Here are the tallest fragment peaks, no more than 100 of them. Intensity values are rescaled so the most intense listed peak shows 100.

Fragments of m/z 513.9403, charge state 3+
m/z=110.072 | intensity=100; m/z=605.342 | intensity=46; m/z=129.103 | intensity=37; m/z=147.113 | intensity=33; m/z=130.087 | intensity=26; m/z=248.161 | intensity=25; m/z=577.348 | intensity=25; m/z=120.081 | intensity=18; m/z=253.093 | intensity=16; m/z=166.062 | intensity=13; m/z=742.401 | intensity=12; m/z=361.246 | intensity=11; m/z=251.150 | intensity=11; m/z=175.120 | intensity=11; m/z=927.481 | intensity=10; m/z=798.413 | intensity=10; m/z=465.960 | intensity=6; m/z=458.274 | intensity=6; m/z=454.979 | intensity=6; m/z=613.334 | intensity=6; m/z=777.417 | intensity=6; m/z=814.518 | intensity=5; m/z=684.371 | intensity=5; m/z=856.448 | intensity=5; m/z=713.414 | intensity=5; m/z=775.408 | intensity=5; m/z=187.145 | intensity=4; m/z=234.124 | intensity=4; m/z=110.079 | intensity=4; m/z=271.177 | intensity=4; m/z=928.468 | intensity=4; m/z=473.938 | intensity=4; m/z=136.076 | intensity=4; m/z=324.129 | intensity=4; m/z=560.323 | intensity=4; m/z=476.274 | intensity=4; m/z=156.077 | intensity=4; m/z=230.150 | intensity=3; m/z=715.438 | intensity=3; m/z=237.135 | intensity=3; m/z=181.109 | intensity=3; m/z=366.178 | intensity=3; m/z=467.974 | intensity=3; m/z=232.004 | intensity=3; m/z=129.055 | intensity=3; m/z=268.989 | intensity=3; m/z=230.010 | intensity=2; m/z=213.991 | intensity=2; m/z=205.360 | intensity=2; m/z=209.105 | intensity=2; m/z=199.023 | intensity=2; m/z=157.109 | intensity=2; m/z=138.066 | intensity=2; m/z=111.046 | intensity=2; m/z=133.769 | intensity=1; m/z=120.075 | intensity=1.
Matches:
#1 RLTSFHNAHDLTK (confidence 0.99)
Molecular formula: C67H106N22O20
Error: +2.4 ppm
Intensity explained: 75%
Order not fixed by the main ion series: R1-S4
Peaks accounted for: y1 +K 147.11; y2 +T 248.16; y3 +L 361.25; y4 +D 476.27; y5 +H 613.33; y6 +A 684.37; y7 +N 798.41; b4 458.27; b5 +F 605.34; b6 +H 742.40; b7 +N 856.45; b8 +A 927.48; y1-H2O 129.10; y1-NH3 130.09; y2-H2O 230.15; a5 577.35; int(AH-CO) 181.11; int(AH) 209.11; int(HD) 253.09; int(AHD) 324.13; int(HDL) 366.18; imm(H) 110.07; imm(F) 120.08

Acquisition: Material from Homo sapiens was analysed. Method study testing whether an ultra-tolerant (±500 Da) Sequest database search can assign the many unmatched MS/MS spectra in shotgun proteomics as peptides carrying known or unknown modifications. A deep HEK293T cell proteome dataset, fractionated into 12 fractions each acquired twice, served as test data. Experimental condition: strain: HEK293T; material: cells; method: Q Exactive, data-dependent MS/MS. The proteins underwent trypsin digestion. Fragmentation by HCD.